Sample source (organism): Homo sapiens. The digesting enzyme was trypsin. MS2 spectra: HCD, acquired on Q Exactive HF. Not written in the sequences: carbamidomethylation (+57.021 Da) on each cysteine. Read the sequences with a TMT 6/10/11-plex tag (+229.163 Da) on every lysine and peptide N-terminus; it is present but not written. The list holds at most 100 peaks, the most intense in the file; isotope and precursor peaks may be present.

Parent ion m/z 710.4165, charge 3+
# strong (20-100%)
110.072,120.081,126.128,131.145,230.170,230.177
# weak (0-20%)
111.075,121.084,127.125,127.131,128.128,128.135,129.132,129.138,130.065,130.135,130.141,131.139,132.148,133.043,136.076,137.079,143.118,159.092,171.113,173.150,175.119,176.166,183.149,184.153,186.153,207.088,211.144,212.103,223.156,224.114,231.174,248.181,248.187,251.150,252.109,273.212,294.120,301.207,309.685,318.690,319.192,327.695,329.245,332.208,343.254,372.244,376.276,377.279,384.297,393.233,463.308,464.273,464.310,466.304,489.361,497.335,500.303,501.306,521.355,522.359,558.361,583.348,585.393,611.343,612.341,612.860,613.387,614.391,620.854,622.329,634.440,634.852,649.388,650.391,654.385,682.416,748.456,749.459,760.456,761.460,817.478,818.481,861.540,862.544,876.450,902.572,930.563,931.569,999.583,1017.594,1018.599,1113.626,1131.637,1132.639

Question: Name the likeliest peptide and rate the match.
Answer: AAQIFGLSNHLVWSK (confidence 99%)

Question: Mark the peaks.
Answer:
imm H	110.072
imm H M+1	111.075
imm F	120.081
imm F M+1	121.084
tag reporter	126.128
tag reporter	127.125
tag reporter	127.131
tag reporter	128.128
tag reporter	128.135
tag reporter	129.132
tag reporter	129.138
tag reporter	130.135
tag reporter	130.141
tag reporter	131.139
tag reporter	131.145
tag reporter M+1	132.148
int(GL-CO)	143.118
imm W	159.092
int(GL)	171.113
y2-H2O^2	223.156
int(NH-CO)	224.114
cleaved tag	230.170
cleaved tag M+1	231.174
int(HL)	251.150
int(NH)	252.109
a1	273.212
b1	301.207
b2	372.244
y1	376.276
y1 M+1	377.279
y2	463.308
y2 M+1	464.310
b3	500.303
b3 M+1	501.306
a4	585.393
b4	613.387
b4 M+1	614.391
b10^2	634.852
y3	649.388
y3 M+1	650.391
y4	748.456
y4 M+1	749.459
b5	760.456
b5 M+1	761.460
b6	817.478
b6 M+1	818.481
y5	861.540
y5 M+1	862.544
a7	902.572
b7	930.563
b7 M+1	931.569
b8-H2O	999.583
b8	1017.594
b8 M+1	1018.599
b9-H2O	1113.626
b9	1131.637
b9 M+1	1132.639

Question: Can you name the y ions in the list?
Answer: y1, y2, y3, y4 and y5.

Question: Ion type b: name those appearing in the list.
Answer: b1, b2, b3, b4, b5, b6, b7, b8, b9 and b10.

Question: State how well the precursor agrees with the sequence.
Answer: Taking 710.4139 as the calculated m/z, the error equals +3.7 ppm.

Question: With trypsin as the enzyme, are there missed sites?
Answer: None were missed.